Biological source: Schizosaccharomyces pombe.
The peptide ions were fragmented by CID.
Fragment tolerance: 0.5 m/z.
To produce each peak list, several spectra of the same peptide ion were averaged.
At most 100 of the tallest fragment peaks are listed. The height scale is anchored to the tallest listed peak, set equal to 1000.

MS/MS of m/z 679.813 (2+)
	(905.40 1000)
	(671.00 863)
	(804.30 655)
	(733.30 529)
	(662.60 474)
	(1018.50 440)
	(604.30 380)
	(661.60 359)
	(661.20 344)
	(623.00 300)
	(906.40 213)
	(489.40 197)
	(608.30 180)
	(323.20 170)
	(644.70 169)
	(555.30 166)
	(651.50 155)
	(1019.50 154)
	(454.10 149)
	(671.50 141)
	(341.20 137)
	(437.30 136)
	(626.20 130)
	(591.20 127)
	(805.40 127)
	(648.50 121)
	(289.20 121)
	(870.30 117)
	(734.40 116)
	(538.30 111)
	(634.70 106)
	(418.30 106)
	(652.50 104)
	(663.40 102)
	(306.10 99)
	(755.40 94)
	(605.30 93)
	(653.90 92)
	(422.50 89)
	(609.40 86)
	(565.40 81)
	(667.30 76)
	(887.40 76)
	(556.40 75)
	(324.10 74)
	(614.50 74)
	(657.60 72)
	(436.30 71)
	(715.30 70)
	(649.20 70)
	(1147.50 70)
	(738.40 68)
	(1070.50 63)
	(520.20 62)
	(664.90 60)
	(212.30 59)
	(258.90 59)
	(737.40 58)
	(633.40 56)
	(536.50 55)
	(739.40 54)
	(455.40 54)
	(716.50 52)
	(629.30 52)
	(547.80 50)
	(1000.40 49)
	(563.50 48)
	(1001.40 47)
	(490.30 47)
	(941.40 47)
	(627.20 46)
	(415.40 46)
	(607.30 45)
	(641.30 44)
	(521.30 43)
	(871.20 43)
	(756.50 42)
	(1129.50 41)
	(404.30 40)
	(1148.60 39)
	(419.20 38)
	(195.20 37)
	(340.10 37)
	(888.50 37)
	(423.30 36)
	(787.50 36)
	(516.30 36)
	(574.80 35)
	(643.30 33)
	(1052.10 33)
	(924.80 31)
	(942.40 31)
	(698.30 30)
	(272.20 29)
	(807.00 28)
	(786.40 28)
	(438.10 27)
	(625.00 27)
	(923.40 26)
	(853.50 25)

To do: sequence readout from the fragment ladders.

The precursor at m/z 679.813, charge 2+, has a neutral mass of 1357.611 Da.

y series (read from the C-terminus; start 19.018, water plus a proton):
y2 289.20: +270.18 = maybe N + R; order not shown
y3 418.30: +129.10 = E
y4 489.40: +71.10 = A
y5 604.30: +114.90 = D
y6 733.30: +129.00 = E
y7 804.30: +71.00 = A
y8 905.40: +101.10 = T
y9 1018.50: +113.10 = L/I
y10 1147.50: +129.00 = E
From: last y ion; to: whole peptide (MH+); difference: 211.12 = maybe N + P; order not shown

b-ion ladder, read starting at the N-terminus, from a single proton (1.007):
b 341.20: +340.19 = an unread stretch
b 454.10: +112.90 = L/I
b 555.30: +101.20 = T
b 626.20: +70.90 = A
b 755.40: +129.20 = E
b 870.30: +114.90 = D
b 941.40: +71.10 = A
b 1070.50: +129.10 = E
Gap between the last b ion and the whole peptide (MH+, less water): 270.11 = maybe N + R; order not shown

Putting the steps together: [211.12 Da]ELTAEDAE[270.18 Da]. This is not a full sequence. L = Leu or Ile.

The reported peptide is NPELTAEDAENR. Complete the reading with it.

Gap 211.12 -> NP (211.096)
Gap 270.18 -> NR (270.144)
Total: 1357.611 Da calculated, 1357.611 Da from the precursor.

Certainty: confident
Marked peaks:
905.40 → y8
671.00 → p-H2O 2+
804.30 → y7
733.30 → y6
1018.50 → y9
604.30 → y5
623.00 → y11 2+
906.40 → y8 isotope
489.40 → y4
608.30 → b6-H2O
323.20 → b3-H2O
555.30 → b5
1019.50 → y9 isotope
454.10 → b4
341.20 → b3
437.30 → b4-NH3
626.20 → b6
805.40 → y7 isotope
289.20 → y2
870.30 → b8
734.40 → y6 isotope
538.30 → b5-NH3
418.30 → y3
755.40 → b7
605.30 → y5 isotope
609.40 → b6-H2O isotope
565.40 → y10-H2O 2+
887.40 → y8-H2O
556.40 → b5 isotope
436.30 → b4-H2O
715.30 → y6-H2O
1147.50 → y10
738.40 → b7-NH3
1070.50 → b10
737.40 → b7-H2O
1000.40 → y9-H2O
490.30 → y4 isotope
941.40 → b9
627.20 → b6 isotope
871.20 → b8 isotope
756.50 → b7 isotope
1129.50 → y10-H2O
1148.60 → y10 isotope
419.20 → y3 isotope
888.50 → y8-H2O isotope
942.40 → b9 isotope
272.20 → y2-NH3
786.40 → y7-H2O
438.10 → b4-NH3 isotope
923.40 → b9-H2O